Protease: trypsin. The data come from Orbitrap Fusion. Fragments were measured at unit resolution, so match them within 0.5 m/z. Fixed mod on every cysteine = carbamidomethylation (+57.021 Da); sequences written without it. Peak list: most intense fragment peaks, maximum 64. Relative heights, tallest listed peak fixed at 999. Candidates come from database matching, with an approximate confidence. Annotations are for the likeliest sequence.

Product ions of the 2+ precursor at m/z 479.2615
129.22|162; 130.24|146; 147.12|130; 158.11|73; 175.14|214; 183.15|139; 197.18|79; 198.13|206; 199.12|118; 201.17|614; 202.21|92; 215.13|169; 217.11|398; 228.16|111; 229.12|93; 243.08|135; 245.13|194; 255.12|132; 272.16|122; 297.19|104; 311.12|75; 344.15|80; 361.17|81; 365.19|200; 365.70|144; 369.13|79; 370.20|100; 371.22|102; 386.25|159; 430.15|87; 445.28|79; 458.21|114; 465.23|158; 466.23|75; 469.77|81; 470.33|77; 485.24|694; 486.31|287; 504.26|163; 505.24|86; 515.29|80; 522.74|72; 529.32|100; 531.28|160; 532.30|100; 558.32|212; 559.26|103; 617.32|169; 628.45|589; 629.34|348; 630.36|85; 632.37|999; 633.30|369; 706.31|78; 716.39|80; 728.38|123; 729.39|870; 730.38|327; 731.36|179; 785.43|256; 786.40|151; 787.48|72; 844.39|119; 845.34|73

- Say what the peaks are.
  158.11: y1-NH3; 175.14: y1; 201.17: a2; 229.12: b2; 255.12: y2-NH3; 272.16: y2; 365.19: y6²⁺; 369.13: y3-NH3; 386.25: y3; 445.28: a4; 470.33: precursor-H2O²⁺; 485.24: y4; 486.31: y4 13C; 632.37: y5; 633.30: y5 13C; 729.39: y6; 730.38: y6 13C

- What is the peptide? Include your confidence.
  EVPFVNPR, firm, 99%

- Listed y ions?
  y1, y2, y3, y4, y5 and y6.

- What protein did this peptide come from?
  NADH:flavin oxidoreductase/NADH oxidase (Tery_3133, Q10ZR1), residues 139 to 146.

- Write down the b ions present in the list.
  b2.

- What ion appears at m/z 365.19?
  m/z 365.19 is due to y6²⁺, that is, the last 6 residues (PFVNPR), charge 2+.